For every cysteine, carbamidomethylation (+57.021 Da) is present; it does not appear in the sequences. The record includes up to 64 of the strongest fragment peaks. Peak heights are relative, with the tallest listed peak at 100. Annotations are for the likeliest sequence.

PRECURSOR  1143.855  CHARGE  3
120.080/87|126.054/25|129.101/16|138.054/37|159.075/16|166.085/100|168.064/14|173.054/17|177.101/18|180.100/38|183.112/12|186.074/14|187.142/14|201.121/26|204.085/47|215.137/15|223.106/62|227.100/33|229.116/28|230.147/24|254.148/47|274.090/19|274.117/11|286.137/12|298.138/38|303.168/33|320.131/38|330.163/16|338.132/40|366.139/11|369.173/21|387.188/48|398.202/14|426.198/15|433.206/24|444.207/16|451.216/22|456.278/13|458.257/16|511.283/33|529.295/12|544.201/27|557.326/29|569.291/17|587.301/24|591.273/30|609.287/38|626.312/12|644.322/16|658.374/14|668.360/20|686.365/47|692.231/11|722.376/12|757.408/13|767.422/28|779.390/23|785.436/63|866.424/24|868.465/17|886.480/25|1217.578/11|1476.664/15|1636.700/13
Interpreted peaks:
imm(F): 120.080
int GT: 159.075
y1: 166.085
int DG: 173.054
int TL-CO: 187.142
a2: 201.121
int TL: 215.137
y2: 223.106
int PE: 227.100
b2: 229.116
int TK: 230.147
int DLG: 286.137
int PEA: 298.138
b3: 330.163
y3: 338.132
int DLGT: 387.188
y4-H2O: 433.206
y4: 451.216
int KEVV: 456.278
b4: 458.257
int PEAMD: 544.201
b5-H2O: 569.291
b5: 587.301
y6-H2O: 591.273
y6: 609.287
a6: 658.374
b6-H2O: 668.360
b6: 686.365
y7: 722.376
b7-H2O: 767.422
y8: 779.390
b7: 785.436
y9: 866.424
b8-H2O: 868.465
b8: 886.480
b11: 1217.578
b14: 1476.664
b15: 1636.700
Peptide: EVTKEVVTSEDGSDCPEAMDLGTLSGIGTLDGF 99%
Formula: C143H229N35O58S2
Calculated monoisotopic mass: 3428.5487 Da
Share of listed intensity explained: 66%
Bonds covered: 18 of 32
Protein: Fibrinogen alpha chain (FGA, P02671)

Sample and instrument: Sample origin: Homo sapiens. Experimental condition: material: urine; clinical group: healthy; extract: endogenous peptide fraction (ultrafiltrate); fraction: fraction 6; method: LC-MS/MS, Q Exactive. Fragmentation type: HCD.